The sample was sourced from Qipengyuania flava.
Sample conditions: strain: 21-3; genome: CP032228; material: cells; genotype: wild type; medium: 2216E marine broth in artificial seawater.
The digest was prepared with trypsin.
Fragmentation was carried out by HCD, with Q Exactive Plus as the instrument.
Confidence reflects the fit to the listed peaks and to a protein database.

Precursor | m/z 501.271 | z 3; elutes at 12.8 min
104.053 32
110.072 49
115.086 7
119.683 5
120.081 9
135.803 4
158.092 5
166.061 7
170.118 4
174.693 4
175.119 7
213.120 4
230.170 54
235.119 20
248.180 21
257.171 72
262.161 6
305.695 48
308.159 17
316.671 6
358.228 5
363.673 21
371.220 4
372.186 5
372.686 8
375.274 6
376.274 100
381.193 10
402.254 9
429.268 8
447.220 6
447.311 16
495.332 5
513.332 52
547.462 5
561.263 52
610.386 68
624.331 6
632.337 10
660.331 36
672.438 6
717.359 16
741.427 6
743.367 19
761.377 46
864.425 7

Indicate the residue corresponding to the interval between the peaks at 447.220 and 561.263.
The interval measures 114.043 and matches asparagine (N), residue mass 114.043.

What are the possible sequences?
1) (tmt)-GC(cam)NVTMPHK(tmt) (0.99)

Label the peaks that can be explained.
376.27 y1 | 257.17 y2 2+ | 610.39 y3 | 230.17 intact tag | 513.33 y2 | 561.26 b3 | 110.07 H immonium | 305.70 y3 2+ | 761.38 b5 | 660.33 b4 | 104.05 M immonium | 235.12 internal PH | 743.37 b5-H2O | 632.34 a4 | 741.43 y4 | 447.22 b2 | 371.22 y4 2+

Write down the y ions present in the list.
y1, y2, y3 and y4.

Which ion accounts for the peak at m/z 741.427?
The signal at m/z 741.427 corresponds to y4, namely the last 4 residues (MPHK), charge 1+.

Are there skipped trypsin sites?
None.

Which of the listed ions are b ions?
b2, b3, b4 and b5.